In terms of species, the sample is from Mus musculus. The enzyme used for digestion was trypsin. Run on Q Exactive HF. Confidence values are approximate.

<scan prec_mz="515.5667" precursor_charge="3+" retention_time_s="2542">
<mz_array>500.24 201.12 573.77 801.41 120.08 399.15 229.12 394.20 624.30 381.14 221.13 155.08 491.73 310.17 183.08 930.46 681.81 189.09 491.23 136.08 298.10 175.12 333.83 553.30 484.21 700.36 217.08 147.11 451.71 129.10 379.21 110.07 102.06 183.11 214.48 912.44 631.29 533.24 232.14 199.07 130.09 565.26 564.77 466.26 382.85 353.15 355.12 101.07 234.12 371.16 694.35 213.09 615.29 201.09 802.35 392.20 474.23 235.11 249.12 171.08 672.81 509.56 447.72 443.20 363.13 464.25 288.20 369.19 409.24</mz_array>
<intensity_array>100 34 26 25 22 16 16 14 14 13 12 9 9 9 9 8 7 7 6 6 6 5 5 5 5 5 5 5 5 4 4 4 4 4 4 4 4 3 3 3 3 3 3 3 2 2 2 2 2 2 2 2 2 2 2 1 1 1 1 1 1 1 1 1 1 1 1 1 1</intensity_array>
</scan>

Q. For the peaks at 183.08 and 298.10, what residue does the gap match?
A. The gap comes to 115.02. The residue that fits is aspartate (D), residue mass 115.03.

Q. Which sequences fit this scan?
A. (pyro)-QADTFPDRDHFGR 0.99

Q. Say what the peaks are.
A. immonium Q (101.07) | immonium H (110.07) | immonium F (120.08) | a2 (155.08) | y1 (175.12) | b2 (183.08) | DT-CO internal (189.09) | DT-H2O internal (199.07) | PD internal (213.09) | DT internal (217.08) | TF-CO internal (221.13) | y2 (232.14) | TF internal (249.12) | b3 (298.10) | PDR internal (369.19) | a4 (371.16) | y3 (379.21) | b4-H2O (381.14) | y6^2+ (394.20) | b4 (399.15) | y7-NH3^2+ (443.20) | y7^2+ (451.71) | PDRD internal (484.21) | y8-H2O^2+ (491.23) | y8-NH3^2+ (491.73) | y8^2+ (500.24) | parent-H2O^3+ (509.56) | y9-H2O^2+ (564.77) | y9-NH3^2+ (565.26) | y9^2+ (573.77) | y10-H2O^2+ (615.29) | y10^2+ (624.30) | y5 (631.29) | y11-H2O^2+ (672.81) | y11^2+ (681.81)
Another precursor seems to contribute: VETFSGVYK, 2+, precursor 515.26. Ions: y1 (147.11) | b2 (229.12) | y2 (310.17) | y3 (409.24) | y4 (466.26) | y5 (553.30) | y6 (700.36) | y7 (801.41) | y8 (930.46)